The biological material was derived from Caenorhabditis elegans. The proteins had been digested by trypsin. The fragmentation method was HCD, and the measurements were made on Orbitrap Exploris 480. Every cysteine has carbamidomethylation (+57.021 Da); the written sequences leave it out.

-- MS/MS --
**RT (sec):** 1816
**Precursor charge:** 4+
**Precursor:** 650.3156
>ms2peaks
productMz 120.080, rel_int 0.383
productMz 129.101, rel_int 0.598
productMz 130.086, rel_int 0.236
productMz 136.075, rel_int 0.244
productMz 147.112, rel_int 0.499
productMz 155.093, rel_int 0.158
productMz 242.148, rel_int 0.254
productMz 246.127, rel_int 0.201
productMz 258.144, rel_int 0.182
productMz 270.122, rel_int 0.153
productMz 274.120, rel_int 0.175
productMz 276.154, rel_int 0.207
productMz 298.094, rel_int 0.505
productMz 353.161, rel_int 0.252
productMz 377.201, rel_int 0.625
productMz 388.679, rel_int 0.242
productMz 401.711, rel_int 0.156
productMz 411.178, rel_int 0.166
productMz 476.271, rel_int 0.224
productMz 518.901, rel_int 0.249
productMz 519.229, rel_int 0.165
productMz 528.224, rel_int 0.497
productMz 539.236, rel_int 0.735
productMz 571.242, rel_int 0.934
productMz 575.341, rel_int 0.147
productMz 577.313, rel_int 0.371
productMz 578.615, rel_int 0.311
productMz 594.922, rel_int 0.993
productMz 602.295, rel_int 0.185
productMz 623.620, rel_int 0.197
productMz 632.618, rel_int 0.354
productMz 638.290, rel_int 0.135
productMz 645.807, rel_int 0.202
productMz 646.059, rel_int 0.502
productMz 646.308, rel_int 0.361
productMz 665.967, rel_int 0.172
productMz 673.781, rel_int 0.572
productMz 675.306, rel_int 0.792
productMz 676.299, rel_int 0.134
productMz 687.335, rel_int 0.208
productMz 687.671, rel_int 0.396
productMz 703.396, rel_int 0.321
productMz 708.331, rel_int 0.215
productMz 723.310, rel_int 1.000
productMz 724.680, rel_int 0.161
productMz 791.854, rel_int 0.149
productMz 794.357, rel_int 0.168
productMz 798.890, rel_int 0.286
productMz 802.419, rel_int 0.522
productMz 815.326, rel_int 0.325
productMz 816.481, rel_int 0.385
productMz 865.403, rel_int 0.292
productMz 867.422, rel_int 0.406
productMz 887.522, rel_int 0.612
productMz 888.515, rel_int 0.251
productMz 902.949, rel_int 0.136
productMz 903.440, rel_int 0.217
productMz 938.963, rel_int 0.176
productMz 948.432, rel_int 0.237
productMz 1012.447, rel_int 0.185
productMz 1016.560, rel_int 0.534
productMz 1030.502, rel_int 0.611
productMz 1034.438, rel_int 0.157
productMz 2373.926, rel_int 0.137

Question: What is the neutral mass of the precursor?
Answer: 2597.233 Da, found by subtracting 1.00728 from the m/z and multiplying the difference by 4.

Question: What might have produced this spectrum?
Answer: HCLQPSAAHDDNVHEAIQVVTEK
Probability correct: 99%
Other candidates: -

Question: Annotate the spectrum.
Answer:
129.101 y1-H2O
130.086 y1-NH3
147.112 y1
242.148 internal LQ
246.127 internal CL-CO
258.144 y2-H2O
270.122 b4++
274.120 internal CL
276.154 y2
298.094 b2
353.161 b6-H2O++
377.201 y3
388.679 b7-H2O++
411.178 b3
476.271 y4
528.224 b14+++
539.236 b4
571.242 b15+++
575.341 y5
577.313 y10++
578.615 y15+++
594.922 b16+++
602.295 y16+++
632.618 b17+++
645.807 prec-H2O++++
646.059 prec-NH3++++
646.308 prec-NH3++++ iso1
673.781 b12++
675.306 b18+++
687.335 y19+++
687.671 y19+++ iso1
703.396 y6
708.331 b19+++
723.310 b6
791.854 b14++
794.357 b7
798.890 y14++
816.481 y7
865.403 b8
867.422 y15++
887.522 y8
902.949 y16++
948.432 b17++
1012.447 b18++
1016.560 y9
1030.502 y19++

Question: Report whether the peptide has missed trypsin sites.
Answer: The peptide contains none.

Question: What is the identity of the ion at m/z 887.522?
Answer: The ion y8 accounts for m/z 887.522: the last 8 residues (AIQVVTEK), charge 1+.

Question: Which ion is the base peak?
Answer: mz=723.310; ion=b6; description=the first 6 residues (HCLQPS), charge 1+